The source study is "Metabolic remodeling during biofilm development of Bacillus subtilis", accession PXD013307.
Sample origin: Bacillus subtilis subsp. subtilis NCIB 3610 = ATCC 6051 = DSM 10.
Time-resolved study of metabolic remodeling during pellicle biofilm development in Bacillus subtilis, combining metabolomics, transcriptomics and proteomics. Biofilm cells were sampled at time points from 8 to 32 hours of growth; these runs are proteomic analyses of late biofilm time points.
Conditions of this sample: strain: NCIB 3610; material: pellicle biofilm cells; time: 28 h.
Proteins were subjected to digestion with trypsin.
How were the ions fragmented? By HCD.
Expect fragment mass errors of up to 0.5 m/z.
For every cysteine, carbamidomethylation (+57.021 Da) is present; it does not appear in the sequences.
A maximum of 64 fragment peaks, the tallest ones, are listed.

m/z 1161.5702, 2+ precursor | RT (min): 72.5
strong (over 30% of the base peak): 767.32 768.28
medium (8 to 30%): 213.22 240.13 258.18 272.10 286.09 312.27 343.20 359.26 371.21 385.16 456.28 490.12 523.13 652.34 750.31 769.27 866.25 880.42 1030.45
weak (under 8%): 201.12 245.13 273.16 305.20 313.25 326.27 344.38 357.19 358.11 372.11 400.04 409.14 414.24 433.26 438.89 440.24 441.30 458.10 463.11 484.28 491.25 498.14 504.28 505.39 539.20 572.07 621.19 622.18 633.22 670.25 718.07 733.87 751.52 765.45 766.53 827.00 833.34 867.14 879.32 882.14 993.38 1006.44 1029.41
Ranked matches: {"VTGLLSFDLSEMYVPFNMMK": "99%"}
Molecular formula: C106H164N22O30S3
Theoretical neutral mass: 2321.1146 Da
Precursor error: +4.8 ppm
Bonds covered: 11 of 19
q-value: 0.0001
From protein: Uncharacterized ABC transporter permease YknZ (yknZ, O31712)
Protein positions: 191-210
Observed mass: 2321.126 Da
Order not shown by the fragments: V1-T2, S6-D8, L9-M12, M18-K20
Matched peaks: y6 at 767.32 | y6 13C at 768.28 | a4 at 343.20 | b4 at 371.21 | b3-H2O at 240.13 | b3 at 258.18 | y4 at 523.13 | y7 at 866.25 | a5 at 456.28 | y6-NH3 at 750.31 | y5-H2O at 652.34 | b5 at 484.28 | y3 at 409.14 | y7 13C at 867.14 | b4 13C at 372.11 | y8 at 1029.41 | y5 at 670.25 | b8 at 833.34 | b2 at 201.12